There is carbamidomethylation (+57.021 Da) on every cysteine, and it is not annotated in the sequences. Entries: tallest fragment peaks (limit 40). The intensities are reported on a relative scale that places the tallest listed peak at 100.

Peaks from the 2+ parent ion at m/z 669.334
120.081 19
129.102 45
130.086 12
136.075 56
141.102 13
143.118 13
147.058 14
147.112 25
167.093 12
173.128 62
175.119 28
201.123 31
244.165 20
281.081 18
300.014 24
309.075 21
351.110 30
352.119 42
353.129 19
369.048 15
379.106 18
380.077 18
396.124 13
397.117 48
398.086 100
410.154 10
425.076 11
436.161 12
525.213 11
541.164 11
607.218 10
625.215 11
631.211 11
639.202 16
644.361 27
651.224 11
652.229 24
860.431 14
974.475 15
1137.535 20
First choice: TVYNDTPATIDK
ID confidence: 0.45
Other contenders: TVYNDTPATLDK [0.45]
Matched peaks (first sequence): y1 at 147.112 | y6 at 644.361 | y8 at 860.431 | y9 at 974.475 | y10 at 1137.535 | b2 at 201.123 | y1-H2O at 129.102 | y1-NH3 at 130.086 | a2 at 173.128 | Y immonium at 136.075

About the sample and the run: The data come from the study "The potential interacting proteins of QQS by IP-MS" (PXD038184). Organism of origin: Arabidopsis thaliana. Recorded for this sample: material: anthers; time: flower stage 12-15; extract: immunoprecipitate. Digested with trypsin. Fragmentation was carried out by HCD, with LTQ as the instrument.